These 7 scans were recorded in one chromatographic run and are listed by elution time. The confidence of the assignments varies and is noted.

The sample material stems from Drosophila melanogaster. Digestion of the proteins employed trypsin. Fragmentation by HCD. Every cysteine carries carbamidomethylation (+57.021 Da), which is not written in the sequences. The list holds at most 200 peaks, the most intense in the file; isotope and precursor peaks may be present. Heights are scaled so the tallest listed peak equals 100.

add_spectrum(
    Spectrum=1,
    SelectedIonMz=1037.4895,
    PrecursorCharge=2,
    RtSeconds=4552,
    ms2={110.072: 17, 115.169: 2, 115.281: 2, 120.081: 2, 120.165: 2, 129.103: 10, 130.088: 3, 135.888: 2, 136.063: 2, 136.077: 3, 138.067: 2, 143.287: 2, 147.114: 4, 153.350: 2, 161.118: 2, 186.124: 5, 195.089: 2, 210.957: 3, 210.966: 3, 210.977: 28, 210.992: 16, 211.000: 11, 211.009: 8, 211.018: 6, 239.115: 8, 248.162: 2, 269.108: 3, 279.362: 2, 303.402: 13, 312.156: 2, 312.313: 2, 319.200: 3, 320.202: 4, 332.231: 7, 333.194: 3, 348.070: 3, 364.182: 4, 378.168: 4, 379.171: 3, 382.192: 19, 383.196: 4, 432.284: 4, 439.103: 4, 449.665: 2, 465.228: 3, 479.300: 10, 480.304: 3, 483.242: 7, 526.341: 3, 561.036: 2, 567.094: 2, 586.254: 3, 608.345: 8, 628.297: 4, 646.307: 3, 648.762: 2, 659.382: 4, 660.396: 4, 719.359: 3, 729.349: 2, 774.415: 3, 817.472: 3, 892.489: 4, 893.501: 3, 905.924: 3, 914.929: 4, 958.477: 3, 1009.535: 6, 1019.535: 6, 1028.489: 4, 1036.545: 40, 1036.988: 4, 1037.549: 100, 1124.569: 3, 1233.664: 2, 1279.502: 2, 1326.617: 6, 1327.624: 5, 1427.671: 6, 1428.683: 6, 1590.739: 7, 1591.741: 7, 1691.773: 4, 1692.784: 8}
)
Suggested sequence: LMHTYTSDDSNSIEFGKK selected as M+1
Chance of being right: 0.99
Elemental formula: C89H137N23O32S
Backbone bonds with an ion: 11 of 17
Protein: Delta-1-pyrroline-5-carboxylate synthase (P5CS, Q9VNW6)
Fragment matches:
ion	m/z
b3	382.192
imm. H	110.072
y1-H2O	129.103
y4	479.300
y5	608.345
y15 13C	1692.784
y3	332.231
b4	483.242
y14 13C	1591.741
y14	1590.739
y13	1427.671
y13 13C	1428.683
y9	1009.535
y12	1326.617
y12 13C	1327.624
b3-H2O	364.182
y16++	914.929
b3 13C	383.196
y15	1691.773
p++	1036.988
p-NH3++	1028.489
b5-H2O	628.297
y1	147.114
y10	1124.569
y16-H2O++	905.924
b5	646.307
b4-H2O	465.228
y4 13C	480.304
internal-FGK	333.194
imm. Y	136.077
y1-NH3	130.088
imm. F	120.081
b6-H2O	729.349

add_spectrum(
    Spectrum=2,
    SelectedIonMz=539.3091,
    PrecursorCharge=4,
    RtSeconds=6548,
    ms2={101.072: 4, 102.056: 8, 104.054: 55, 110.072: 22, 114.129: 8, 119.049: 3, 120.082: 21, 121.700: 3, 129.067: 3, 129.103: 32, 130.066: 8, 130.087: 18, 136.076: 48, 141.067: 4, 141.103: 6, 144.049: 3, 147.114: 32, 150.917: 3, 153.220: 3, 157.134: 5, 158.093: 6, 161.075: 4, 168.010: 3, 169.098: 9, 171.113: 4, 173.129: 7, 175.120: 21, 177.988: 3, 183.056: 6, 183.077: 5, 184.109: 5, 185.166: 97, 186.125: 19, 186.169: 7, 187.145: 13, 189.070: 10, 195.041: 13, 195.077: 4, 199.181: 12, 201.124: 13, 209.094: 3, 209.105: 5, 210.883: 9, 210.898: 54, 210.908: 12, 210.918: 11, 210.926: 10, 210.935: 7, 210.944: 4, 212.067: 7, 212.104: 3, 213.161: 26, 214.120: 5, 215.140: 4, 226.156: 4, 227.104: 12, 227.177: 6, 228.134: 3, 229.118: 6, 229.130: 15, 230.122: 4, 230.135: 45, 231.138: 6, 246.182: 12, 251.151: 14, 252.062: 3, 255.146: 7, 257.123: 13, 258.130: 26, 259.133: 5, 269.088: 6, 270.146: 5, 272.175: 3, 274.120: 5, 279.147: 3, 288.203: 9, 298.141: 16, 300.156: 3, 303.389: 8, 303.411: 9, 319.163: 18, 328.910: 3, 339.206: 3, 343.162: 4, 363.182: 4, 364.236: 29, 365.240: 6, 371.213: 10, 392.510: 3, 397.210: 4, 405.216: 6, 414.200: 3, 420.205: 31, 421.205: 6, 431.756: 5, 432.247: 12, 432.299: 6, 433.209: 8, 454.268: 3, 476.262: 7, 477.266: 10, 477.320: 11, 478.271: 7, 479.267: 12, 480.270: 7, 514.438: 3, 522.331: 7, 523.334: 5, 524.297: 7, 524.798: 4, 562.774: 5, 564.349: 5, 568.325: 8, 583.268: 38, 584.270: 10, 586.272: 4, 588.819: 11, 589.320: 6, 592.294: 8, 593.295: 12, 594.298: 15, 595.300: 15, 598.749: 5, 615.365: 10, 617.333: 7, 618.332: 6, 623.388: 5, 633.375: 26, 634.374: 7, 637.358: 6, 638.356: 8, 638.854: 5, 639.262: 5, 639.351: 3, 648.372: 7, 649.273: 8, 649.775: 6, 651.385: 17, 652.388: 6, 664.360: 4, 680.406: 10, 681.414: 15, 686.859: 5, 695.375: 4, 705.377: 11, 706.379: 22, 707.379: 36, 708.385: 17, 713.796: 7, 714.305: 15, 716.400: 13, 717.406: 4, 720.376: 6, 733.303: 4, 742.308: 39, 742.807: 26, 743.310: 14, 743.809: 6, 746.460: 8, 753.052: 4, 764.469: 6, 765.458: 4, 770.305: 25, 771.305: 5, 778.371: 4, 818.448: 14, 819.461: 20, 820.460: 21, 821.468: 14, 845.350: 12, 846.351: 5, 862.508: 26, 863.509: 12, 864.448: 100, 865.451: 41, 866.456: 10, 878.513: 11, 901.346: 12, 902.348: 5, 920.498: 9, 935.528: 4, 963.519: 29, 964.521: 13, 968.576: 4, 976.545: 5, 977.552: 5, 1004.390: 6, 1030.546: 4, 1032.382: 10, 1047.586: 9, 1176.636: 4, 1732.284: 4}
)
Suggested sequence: LIHLSSLNVEANPKDLYVK selected as M+1
Chance of being right: 0.99
Elemental formula: C98H161N25O29
Backbone bonds with an ion: 16 of 18
Fragment matches:
ion	m/z
imm. Y	136.076
y1	147.114
y1-H2O	129.103
b3	364.236
y7	862.508
b6-H2O	633.375
imm. H	110.072
y1-NH3	130.087
b6	651.385
a2	199.181
y7 13C	863.509
y2	246.182
b8	878.513
y10++	588.819
b4	477.320
y9	1047.586
y11++	638.356
b7-H2O	746.460
imm. E	102.056
y4	522.331
b6-H2O 13C	634.374
y9++	524.297
b7	764.469
b3 13C	365.240
y10++ 13C	589.320
b2	227.177
b6 13C	652.388
y5	637.358
a6	623.388
y8	976.545
y7++	431.756
y11++ 13C	638.854
b5	564.349
y8 13C	977.552
y4 13C	523.334
y12-NH3++	686.859
y6	765.458
y12++	695.375
y10	1176.636
y9++ 13C	524.798
y11++ 13C2	639.351

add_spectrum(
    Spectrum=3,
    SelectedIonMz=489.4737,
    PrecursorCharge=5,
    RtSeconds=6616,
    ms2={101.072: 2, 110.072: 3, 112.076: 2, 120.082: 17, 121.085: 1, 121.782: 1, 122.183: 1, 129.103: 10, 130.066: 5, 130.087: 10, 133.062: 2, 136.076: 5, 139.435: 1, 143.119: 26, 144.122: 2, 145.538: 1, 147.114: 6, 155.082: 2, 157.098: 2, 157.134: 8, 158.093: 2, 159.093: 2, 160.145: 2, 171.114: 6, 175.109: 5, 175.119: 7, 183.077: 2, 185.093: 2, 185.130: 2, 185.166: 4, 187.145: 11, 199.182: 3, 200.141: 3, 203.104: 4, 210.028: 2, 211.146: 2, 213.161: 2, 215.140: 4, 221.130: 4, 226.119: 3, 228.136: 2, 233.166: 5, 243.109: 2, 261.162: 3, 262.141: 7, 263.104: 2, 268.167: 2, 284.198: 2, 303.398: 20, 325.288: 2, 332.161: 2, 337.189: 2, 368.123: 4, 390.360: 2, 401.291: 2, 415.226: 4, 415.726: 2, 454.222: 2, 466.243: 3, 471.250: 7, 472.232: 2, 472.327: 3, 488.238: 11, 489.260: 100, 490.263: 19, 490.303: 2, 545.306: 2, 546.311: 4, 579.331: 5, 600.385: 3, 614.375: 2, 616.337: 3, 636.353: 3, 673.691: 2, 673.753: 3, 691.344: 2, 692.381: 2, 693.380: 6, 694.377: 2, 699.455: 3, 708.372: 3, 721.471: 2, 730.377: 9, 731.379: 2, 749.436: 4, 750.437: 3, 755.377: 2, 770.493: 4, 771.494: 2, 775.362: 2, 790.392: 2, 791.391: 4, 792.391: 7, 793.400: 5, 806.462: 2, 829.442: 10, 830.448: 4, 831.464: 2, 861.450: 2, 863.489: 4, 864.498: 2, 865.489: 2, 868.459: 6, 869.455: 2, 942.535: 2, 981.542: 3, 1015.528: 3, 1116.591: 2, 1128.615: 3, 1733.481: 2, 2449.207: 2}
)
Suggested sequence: GITTFIVDRETPGLIVNKPEDK selected as M+1
Chance of being right: 0.90
Elemental formula: C109H180N28O35
Backbone bonds with an ion: 7 of 21
Fragment matches:
ion	m/z
a2	143.119
imm. F	120.082
y7	829.442
y1-H2O	129.103
y1-NH3	130.087
y6	730.377
y2	262.141
b2	171.114
y1	147.114
y7 13C	830.448
y7++	415.226
y5	616.337
internal-PGL	268.167
internal-GLI	284.198
y6 13C	731.379
y8	942.535
y7++ 13C	415.726
a2 13C	144.122
imm. F 13C	121.085

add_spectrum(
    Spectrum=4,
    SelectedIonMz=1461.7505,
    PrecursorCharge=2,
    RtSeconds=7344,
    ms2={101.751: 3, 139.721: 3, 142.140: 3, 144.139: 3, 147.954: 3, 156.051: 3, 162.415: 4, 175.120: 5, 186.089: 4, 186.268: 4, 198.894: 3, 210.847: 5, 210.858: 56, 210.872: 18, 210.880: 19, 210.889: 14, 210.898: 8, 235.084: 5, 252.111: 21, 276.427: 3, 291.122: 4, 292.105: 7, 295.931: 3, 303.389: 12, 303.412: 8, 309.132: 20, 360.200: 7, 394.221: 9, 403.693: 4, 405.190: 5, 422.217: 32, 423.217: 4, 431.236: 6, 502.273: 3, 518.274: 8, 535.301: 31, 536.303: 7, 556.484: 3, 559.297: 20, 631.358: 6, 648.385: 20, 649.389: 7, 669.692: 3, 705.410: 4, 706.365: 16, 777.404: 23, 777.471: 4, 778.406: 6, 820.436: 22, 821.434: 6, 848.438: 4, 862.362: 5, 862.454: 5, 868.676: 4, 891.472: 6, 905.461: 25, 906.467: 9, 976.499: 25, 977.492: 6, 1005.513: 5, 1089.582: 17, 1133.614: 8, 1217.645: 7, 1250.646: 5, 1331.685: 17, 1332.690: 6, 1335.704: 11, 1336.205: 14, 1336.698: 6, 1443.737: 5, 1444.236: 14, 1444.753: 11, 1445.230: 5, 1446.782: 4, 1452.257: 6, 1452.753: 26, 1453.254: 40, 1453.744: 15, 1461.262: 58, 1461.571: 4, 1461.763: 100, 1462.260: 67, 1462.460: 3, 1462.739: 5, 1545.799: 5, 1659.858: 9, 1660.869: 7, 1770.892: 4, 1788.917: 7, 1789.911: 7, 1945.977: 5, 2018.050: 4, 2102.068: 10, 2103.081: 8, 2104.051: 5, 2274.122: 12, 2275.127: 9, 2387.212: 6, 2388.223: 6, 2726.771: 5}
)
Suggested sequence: NHGIILGDANKENTLNQLAGAAFGAAGQR selected as M+1
Chance of being right: 0.90
Elemental formula: C124H201N41O41
Backbone bonds with an ion: 24 of 28
Fragment matches:
ion	m/z
p++ 13C	1461.763
p++ 13C2	1462.260
p++	1461.262
p-NH3++ 13C	1453.254
b4	422.217
b5	535.301
p-NH3++	1452.753
y11	976.499
y10	905.461
y8	777.404
b8	820.436
b2	252.111
b6	648.385
b3	309.132
y6	559.297
y12	1089.582
y14	1331.685
y7	706.365
p-NH3++ 13C2	1453.744
y27++ 13C	1336.205
y23	2274.122
y27++	1335.704
y21	2102.068
y23 13C	2275.127
y17	1659.858
a4	394.221
y10 13C	906.467
b11	1133.614
b5-NH3	518.274
y21 13C	2103.081
b6 13C	649.389
b3-NH3	292.105
y13	1217.645
b5 13C	536.303
y3	360.200
y18 13C	1789.911
y17 13C	1660.869
y18	1788.917
b9	891.472
b8 13C	821.434
y24	2387.212
y24 13C	2388.223
y27++ 13C2	1336.698
y14 13C	1332.690
y8 13C	778.406
p-H2O++	1452.257
b6-NH3	631.358
y4	431.236
b10	1005.513
y1	175.120
b4-NH3	405.190
b2-NH3	235.084
y25++	1250.646
y9	848.438
b3-H2O	291.122
b7	705.410
y18-H2O	1770.892
internal-AN	186.089
b4 13C	423.217
y5	502.273

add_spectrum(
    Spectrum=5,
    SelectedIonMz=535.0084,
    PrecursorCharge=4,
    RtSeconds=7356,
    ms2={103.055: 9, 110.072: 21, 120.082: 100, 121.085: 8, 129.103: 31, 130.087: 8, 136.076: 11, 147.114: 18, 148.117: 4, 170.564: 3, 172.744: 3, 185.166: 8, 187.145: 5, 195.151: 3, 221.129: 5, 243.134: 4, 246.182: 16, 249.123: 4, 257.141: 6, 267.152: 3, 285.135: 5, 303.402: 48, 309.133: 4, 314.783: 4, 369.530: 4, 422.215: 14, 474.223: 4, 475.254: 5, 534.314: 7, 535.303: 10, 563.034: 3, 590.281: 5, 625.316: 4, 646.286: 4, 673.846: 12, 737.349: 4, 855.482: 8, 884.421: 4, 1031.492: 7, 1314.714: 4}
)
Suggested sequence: FTKEDPTFHFFFDNDVK selected as M+3
Chance of being right: 0.99
Elemental formula: C102H136N22O29
Backbone bonds with an ion: 8 of 16
Protein: Elongation factor G, mitochondrial (mEFG1, Q9VM33)
Fragment matches:
ion	m/z
imm. F	120.082
y1-H2O	129.103
imm. H	110.072
y1	147.114
y2	246.182
imm. F 13C	121.085
y1-NH3	130.087
y8	1031.492
internal-FH-CO	257.141
y4	475.254
internal-FH	285.135
y5	590.281
a2	221.129
y6	737.349
internal-TKED	474.223
y7	884.421
b2	249.123
y1 13C	148.117

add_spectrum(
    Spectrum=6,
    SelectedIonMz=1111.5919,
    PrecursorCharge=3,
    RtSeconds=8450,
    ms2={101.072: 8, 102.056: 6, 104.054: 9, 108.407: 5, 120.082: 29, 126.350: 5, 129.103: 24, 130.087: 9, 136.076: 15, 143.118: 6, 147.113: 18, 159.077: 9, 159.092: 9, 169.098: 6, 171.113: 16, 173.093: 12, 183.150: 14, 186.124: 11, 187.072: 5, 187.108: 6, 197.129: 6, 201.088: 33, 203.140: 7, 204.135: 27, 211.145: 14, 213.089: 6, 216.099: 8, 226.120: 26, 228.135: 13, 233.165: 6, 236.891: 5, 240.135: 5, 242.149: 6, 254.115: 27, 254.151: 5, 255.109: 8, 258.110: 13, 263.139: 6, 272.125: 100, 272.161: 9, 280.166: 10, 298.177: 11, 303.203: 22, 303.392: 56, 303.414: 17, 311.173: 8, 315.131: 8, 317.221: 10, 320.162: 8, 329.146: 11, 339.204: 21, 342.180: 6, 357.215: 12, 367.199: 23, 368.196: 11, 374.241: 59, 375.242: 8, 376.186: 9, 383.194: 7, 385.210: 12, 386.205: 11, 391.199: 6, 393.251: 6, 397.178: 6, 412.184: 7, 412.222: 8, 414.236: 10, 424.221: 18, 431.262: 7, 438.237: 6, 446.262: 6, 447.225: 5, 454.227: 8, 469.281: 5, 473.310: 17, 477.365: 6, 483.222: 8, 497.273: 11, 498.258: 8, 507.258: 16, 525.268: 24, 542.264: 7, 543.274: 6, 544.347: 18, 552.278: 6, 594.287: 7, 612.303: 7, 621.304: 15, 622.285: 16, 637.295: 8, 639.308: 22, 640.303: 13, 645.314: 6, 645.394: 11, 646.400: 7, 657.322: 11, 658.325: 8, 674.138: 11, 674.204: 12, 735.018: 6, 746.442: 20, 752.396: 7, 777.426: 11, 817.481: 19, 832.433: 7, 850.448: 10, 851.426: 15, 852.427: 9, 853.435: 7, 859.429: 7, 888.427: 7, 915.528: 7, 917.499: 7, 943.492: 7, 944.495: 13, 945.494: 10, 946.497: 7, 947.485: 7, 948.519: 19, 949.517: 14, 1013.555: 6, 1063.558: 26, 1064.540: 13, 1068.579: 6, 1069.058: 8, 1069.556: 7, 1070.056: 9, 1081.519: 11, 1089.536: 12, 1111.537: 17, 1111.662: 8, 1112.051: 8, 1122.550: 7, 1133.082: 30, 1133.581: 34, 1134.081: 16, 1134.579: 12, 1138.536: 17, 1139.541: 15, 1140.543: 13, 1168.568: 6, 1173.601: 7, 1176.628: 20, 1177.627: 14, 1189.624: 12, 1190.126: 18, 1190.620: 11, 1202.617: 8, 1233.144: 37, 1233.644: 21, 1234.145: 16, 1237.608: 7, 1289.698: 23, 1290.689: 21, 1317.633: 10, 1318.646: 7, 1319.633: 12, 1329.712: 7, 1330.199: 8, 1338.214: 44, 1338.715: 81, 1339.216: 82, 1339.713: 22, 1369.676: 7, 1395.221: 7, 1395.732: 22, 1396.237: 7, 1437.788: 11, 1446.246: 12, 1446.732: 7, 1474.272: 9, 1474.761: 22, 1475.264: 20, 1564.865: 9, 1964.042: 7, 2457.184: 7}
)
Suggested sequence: EAALGTNPLSLGANATNGDKFLLDMATTAVAVGK selected as M+1
Chance of being right: 0.98
Elemental formula: C144H239N39O49S
Backbone bonds with an ion: 22 of 33
Fragment matches:
ion	m/z
b3	272.125
y27++ 13C2	1339.216
y27++ 13C	1338.715
y4	374.241
y27++	1338.214
y25++	1233.144
y23++ 13C	1133.581
b2	201.088
y23++	1133.082
imm. F	120.082
y2	204.135
b3-H2O	254.115
y11	1063.558
y1-H2O	129.103
b6-H2O	525.268
b4-H2O	367.199
y3	303.203
b7-H2O	639.308
y28++ 13C	1395.732
y27++ 13C3	1339.713
y30++ 13C	1474.761
y25++ 13C	1233.644
y12	1176.628
y30++ 13C2	1475.264
y8	746.442
y10	948.519
y9	817.481
y6	544.347
y24++ 13C	1190.126
y1	147.113
b5-H2O	424.221
y5	473.310
y23++ 13C2	1134.081
y25++ 13C2	1234.145
internal-LG	171.113
y12 13C	1177.627
internal-PL-CO	183.150
y10 13C	949.517
internal-PL	211.145
b7-NH3	640.303
internal-AVG	228.135
y24++	1189.624
a2	173.093
y4-NH3	357.215
y23++ 13C3	1134.579
b4	385.210
y7	645.394
b7	657.322
internal-LGTN	386.205
y2-H2O	186.124
internal-PLS	298.177
y24++ 13C2	1190.620
internal-PLS-H2O	280.166
y15	1564.865
y21++ 13C2	1070.056
imm. M	104.054
y30++	1474.272
internal-GT	159.077
y1-NH3	130.087
internal-LGT	272.161
y21++	1069.058
internal-TN	216.099
internal-NPLS	412.222
b7 13C	658.325
y4 13C	375.242
y7 13C	646.400
y28++	1395.221
y28++ 13C2	1396.237
y27-NH3++	1329.712
y21++ 13C	1069.556
a1	102.056
internal-DKF	391.199
internal-LG-CO	143.118
internal-ALG	242.149
y2-NH3	187.108
internal-LGT-H2O	254.151

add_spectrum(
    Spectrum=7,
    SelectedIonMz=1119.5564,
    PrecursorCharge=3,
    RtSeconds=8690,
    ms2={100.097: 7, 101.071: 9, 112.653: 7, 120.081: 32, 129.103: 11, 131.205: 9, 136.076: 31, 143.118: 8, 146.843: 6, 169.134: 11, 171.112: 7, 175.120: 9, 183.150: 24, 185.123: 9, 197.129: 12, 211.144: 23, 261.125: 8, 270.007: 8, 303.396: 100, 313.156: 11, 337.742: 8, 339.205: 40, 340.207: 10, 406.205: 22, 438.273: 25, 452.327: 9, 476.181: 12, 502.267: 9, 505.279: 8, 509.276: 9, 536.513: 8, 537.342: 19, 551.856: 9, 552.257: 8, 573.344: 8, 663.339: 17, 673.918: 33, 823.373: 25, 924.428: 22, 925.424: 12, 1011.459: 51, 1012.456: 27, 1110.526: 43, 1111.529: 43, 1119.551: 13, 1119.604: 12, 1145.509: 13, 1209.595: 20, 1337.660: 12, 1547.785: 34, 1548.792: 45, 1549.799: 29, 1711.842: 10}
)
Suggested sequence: QYN[+0.9840]SGFTQFAVSSLLYPLQVVSTCSAVSGSR selected as M+2
Chance of being right: 0.50
Other candidates: QYNSGFTQ[+0.9840]FAVSSLLYPLQVVSTCSAVSGSR selected as M+2 - 0.25; Q[+0.9840]YNSGFTQFAVSSLLYPLQVVSTCSAVSGSR selected as M+2 - 0.10
Protein: LD43650p (Mtch, Q9V3Y4)
Fragment matches under the best match:
ion	m/z
y10	1011.459
y15 13C	1548.792
y11 13C	1111.529
y11	1110.526
internal-PLQ	339.205
y15	1547.785
imm. F	120.081
imm. Y	136.076
y15 13C2	1549.799
y10 13C	1012.456
internal-PLQV	438.273
y8	823.373
y4	406.205
y9	924.428
y12	1209.595
internal-PLQVV	537.342
y7	663.339
b10	1145.509
y13	1337.660
y9 13C	925.424
b4-H2O	476.181
internal-PLQ 13C	340.207
internal-YPLQ	502.267
y1	175.120
a1	101.071
y5	505.279